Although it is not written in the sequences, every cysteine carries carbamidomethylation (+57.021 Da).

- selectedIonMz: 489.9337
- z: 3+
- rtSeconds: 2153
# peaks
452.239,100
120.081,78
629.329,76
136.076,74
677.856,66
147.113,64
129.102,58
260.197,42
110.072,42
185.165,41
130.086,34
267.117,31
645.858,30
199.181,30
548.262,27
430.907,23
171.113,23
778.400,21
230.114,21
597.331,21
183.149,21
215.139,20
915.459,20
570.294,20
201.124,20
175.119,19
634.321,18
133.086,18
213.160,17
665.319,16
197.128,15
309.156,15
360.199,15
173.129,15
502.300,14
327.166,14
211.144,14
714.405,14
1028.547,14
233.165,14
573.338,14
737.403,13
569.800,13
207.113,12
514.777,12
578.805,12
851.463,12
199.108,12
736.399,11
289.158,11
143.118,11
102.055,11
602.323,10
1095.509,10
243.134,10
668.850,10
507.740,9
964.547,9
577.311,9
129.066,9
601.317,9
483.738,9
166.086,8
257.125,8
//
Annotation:
- imm. E, 102.055
- imm. H, 110.072
- y1-H2O, 129.102
- y1-NH3, 130.086
- y1, 147.113
- a2, 183.149
- b2, 211.144
- y2, 260.197
- internal PTQ-H2O, 309.156
- internal PTQ, 327.166
- y11+++, 452.239
- y8++, 514.777
- y9-H2O++, 569.800
- y9-NH3++, 570.294
- internal PTQLH, 577.311
- y9++, 578.805
- y10-CH4SO++, 597.331
- y5-CH4SO, 601.317
- y10++, 629.329
- y11-CH4SO++, 645.858
- y5, 665.319
- y11-H2O++, 668.850
- y11++, 677.856
- y6-CH4SO, 714.405
- y6, 778.400
- y7-CH4SO, 851.463
- y7, 915.459
- y8-CH4SO, 964.547
- y8, 1028.547
Peptide call: LPTQLHLM(ox)EELK (0.99)
Modified residues: oxidation on M8
Monoisotopic mass: 1466.7803 Da
Backbone bonds with an ion: 9 of 11
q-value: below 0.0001
Protein match: Signal recognition particle receptor FtsY (ftsY, Q0KEQ7)
Protein positions: 279-290
Precursor neutral mass: 1466.779 Da

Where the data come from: Sampled organism(s): Cupriavidus necator H16. Experimental condition: strain: H16 (DSM 428); genome: GCA_000009285.2; material: whole cells; setting: chemostat steady state; medium: minimal medium, ammonium limitation (fructose carbon source); dilution rate: 0.25 per hour. enzyme=trypsin. How were the spectra acquired? On Q Exactive HF, using HCD.